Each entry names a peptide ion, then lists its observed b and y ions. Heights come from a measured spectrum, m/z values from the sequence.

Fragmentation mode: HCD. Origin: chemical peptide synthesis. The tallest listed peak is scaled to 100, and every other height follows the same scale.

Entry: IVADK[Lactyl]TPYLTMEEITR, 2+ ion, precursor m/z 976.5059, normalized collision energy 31
175.1190/15 (y_1)
213.1598/39 (b_2)
276.1666/8 (y_2)
284.1969/7 (b_3)
389.2507/6 (y_3)
518.2933/9 (y_4)
599.3399/4 (b_5)
626.8157/2 (y_10^2)
647.3359/6 (y_5)
653.3416/1 (b_11^2)
700.3876/6 (b_6)
777.3976/1 (y_12^2)
778.3763/8 (y_6)
782.3842/1 (b_13^2)
797.4404/1 (b_7)
879.4241/16 (y_7)
960.5037/2 (b_8)
992.5081/7 (y_8)
1073.5878/1 (b_9)
1155.5714/6 (y_9)
1174.6354/1 (b_10)
1252.6241/100 (y_10)
1353.6719/22 (y_11)
1553.7880/6 (y_12)
1668.8149/7 (y_13)
1739.8521/3 (y_14)
1777.8928/1 (b_15)
1838.9204/1 (y_15)

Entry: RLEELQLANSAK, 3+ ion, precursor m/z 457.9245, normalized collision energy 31
147.1128/28 (y_1)
218.1499/7 (y_2)
245.6346/1 (y_5^2)
264.6425/1 (b_4^2)
270.1924/7 (b_2)
302.1767/4 (y_6^2)
305.1819/12 (y_3)
321.1845/4 (b_5^2)
366.2060/1 (y_7^2)
385.2138/6 (b_6^2)
399.2350/18 (b_3)
419.2249/19 (y_4)
441.7558/2 (b_7^2)
490.2620/48 (y_5)
528.2776/100 (b_4)
551.7906/1 (y_10^2)
603.3461/53 (y_6)
641.3617/48 (b_5)
731.4046/9 (y_7)
769.4203/28 (b_6)
844.4887/1 (y_8)
882.5043/2 (b_7)

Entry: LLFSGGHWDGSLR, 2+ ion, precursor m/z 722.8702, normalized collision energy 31
175.1190/100 (y_1)
227.1754/32 (b_2)
288.2030/9 (y_2)
356.6925/1 (b_7^2)
374.2438/4 (b_3)
375.2350/59 (y_3)
432.2565/20 (y_4)
461.2758/4 (b_4)
492.7359/12 (y_9^2)
536.2520/17 (y_10^2)
547.2834/10 (y_5)
579.2723/1 (b_11^2)
609.7861/32 (y_11^2)
635.8144/3 (b_12^2)
666.3282/42 (y_12^2)
712.3777/2 (b_7)
733.3628/5 (y_6)
870.4217/8 (y_7)
927.4431/5 (y_8)
984.4646/15 (y_9)
1013.4839/7 (b_9)
1070.5054/1 (b_10)
1071.4966/24 (y_10)
1218.5651/21 (y_11)
1270.6215/3 (b_12)

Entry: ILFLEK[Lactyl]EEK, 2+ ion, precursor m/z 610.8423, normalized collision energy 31
147.1128/10 (y_1)
227.1754/74 (b_2)
276.1554/10 (y_2)
367.6820/1 (y_5^2)
374.2438/11 (b_3)
405.1980/10 (y_3)
424.2240/5 (y_6^2)
473.2682/1 (b_7^2)
487.3279/1 (b_4)
497.7582/4 (y_7^2)
554.3002/3 (y_8^2)
605.3141/17 (y_4)
616.3705/1 (b_5)
734.3567/41 (y_5)
847.4407/44 (y_6)
945.5292/1 (b_7)
994.5092/100 (y_7)
1107.5933/19 (y_8)

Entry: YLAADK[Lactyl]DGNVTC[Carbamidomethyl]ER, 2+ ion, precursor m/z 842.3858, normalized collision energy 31
175.1190/19 (y_1)
277.1547/100 (b_2)
304.1616/10 (y_2)
348.1918/51 (b_3)
419.2289/4 (b_4)
534.2559/8 (b_5)
560.2695/1 (b_10^2)
734.3719/4 (b_6)
835.3727/9 (y_7)
849.3989/2 (b_7)
906.4203/2 (b_8)
1020.4633/1 (b_9)
1119.5317/1 (b_10)
1220.5793/1 (b_11)
1407.6169/1 (y_12)

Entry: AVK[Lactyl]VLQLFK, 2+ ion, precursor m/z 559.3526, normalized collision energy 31
147.1128/40 (y_1)
171.1128/29 (b_2)
294.1812/47 (y_2)
356.2236/3 (b_6^2)
371.2289/59 (b_3)
374.2418/10 (y_6^2)
407.2653/12 (y_3)
523.8340/6 (y_8^2)
535.3239/29 (y_4)
583.3813/2 (b_5)
648.4079/16 (y_5)
747.4763/48 (y_6)
824.5240/8 (b_7)
947.5924/100 (y_7)

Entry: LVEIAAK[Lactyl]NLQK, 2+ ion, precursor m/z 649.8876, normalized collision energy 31
147.1128/100 (y_1)
213.1598/34 (b_2)
275.1714/1 (y_2)
342.2024/18 (b_3)
387.2294/1 (y_6^2)
388.2554/6 (y_3)
502.2984/7 (y_4)
597.3607/1 (b_6)
702.4145/6 (y_5)
773.4516/18 (y_6)
844.4887/29 (y_7)
957.5728/12 (y_8)
1086.6154/17 (y_9)

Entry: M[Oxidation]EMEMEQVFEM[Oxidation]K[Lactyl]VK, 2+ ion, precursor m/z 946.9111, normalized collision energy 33
147.1128/42 (y_1)
277.0853/100 (b_2)
408.1258/76 (b_3)
537.1683/37 (b_4)
593.3327/22 (y_4)
869.4437/41 (y_6)
1356.6538/34 (y_10)
1485.6964/32 (y_11)

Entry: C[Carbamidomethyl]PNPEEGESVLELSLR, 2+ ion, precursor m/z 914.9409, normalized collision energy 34
175.1190/69 (y_1)
258.0907/32 (b_2)
288.2030/6 (y_2)
372.1336/50 (b_3)
375.2350/9 (y_3)
488.3191/12 (y_4)
598.2290/10 (b_5)
617.3617/12 (y_5)
729.3777/19 (y_13^2)
730.4457/18 (y_6)
829.5142/10 (y_7)
916.5462/26 (y_8)
1045.5887/12 (y_9)
1102.6102/51 (y_10)
1231.6528/48 (y_11)
1360.6954/19 (y_12)
1457.7482/100 (y_13)
1571.7911/14 (y_14)

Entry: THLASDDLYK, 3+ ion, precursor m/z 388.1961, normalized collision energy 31
147.1128/100 (y_1)
212.1337/4 (y_3^2)
239.1139/28 (b_2)
255.6372/2 (b_5^2)
269.6472/1 (y_4^2)
310.1761/28 (y_2)
352.1979/25 (b_3)
370.6767/3 (y_6^2)
423.2350/24 (b_4)
508.7378/1 (b_9^2)
510.2671/9 (b_5)
538.2871/19 (y_4)
625.2940/8 (b_6)
653.3141/7 (y_5)
740.3210/9 (b_7)
853.4050/1 (b_8)